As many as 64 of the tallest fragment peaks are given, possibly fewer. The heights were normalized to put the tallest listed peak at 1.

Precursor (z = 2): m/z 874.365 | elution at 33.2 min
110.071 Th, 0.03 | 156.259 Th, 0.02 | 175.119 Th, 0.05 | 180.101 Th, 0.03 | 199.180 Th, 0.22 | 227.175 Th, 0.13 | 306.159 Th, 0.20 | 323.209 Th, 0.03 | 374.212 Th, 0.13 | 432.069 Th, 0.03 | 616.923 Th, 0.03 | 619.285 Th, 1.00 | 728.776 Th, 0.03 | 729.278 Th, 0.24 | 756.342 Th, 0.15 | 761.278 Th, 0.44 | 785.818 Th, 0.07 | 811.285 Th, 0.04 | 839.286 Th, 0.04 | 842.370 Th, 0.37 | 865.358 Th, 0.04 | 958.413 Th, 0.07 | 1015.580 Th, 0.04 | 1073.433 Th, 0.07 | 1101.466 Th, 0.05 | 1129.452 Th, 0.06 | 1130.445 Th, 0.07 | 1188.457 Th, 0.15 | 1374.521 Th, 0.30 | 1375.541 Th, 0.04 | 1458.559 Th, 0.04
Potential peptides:
1. IIM[Oxidation]GEDDDSHPSEMR, probability 99%
Modifications: oxidation on M3 | Explained intensity: 86% | Cleavages seen: 9 of 14 | Protein match: PITH domain-containing protein 1 (PITHD1, Q9GZP4) | Residues: 92-106 | Species: Homo sapiens | Precursor neutral mass: 1746.715 Da | Order not shown by the fragments: G4-E5, D8-S9, P11-E13
Assignments: 175.119 (y1 +R), 306.159 (y2 +M), 619.285 (y5 +PSE), 756.342 (y6 +H), 958.413 (y8 +DS), 1073.433 (y9 +D), 1188.457 (y10 +D), 1374.521 (y12 +GE), 761.278 (y13²⁺ +M[Oxidation]), 227.175 (b2 +II), 374.212 (b3 +M[Oxidation]), 1129.452 (b10), 729.278 (y13-CH4SO²⁺), 199.180 (a2), 842.370 (precursor-CH4SO²⁺), 865.358 (precursor-H2O²⁺), 110.071 (imm(H))

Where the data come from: The sample was taken from Homo sapiens. The fragmentation method was HCD.